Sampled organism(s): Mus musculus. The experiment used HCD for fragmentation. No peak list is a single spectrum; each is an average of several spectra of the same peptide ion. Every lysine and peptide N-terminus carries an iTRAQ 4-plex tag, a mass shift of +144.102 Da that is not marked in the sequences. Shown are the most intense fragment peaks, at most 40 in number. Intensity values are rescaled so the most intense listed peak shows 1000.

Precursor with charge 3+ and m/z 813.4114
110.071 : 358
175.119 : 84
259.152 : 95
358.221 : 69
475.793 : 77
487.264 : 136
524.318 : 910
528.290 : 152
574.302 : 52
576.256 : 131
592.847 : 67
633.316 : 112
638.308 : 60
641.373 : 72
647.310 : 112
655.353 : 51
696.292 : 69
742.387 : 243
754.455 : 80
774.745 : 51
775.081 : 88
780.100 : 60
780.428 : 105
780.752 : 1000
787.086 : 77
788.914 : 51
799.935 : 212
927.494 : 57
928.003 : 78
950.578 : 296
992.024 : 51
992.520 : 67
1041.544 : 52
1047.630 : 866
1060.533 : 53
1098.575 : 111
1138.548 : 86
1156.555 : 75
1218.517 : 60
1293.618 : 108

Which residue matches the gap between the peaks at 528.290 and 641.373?
A difference of 113.083 is observed; it matches leucine or isoleucine (L/I), residue mass 113.084.

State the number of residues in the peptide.
A total of 21 residues.

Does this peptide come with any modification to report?
Yes. To be listed: phosphorylation on S6.

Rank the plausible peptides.
NVESVS[Phospho]PESTHPPVLLPGQAR
Probability: 0.95

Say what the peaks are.
175.12,y1
528.29,y5
641.37,y6
754.46,y7
950.58,y9
475.79,y9^2
1047.63,y10
524.32,y10^2
592.85,y11^2
799.94,y15^2
259.15,b1
358.22,b2
487.26,b3
927.49,y18-H3PO4^2
992.02,y19-H3PO4^2
1041.54,y20-H3PO4^2
655.35,b5-H2O
742.39,b6-H3PO4
1156.56,b10-H3PO4
1293.62,b11-H3PO4
647.31,b11-H3PO4^2
780.75,precursor-H3PO4^3
110.07,imm. H
928.00,y18-H3PO4^2 isotope
992.52,y19-H3PO4^2 isotope

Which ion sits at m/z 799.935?
That's y15^2 at m/z 799.935, in other words the last 15 residues (PESTHPPVLLPGQAR), charge 2+.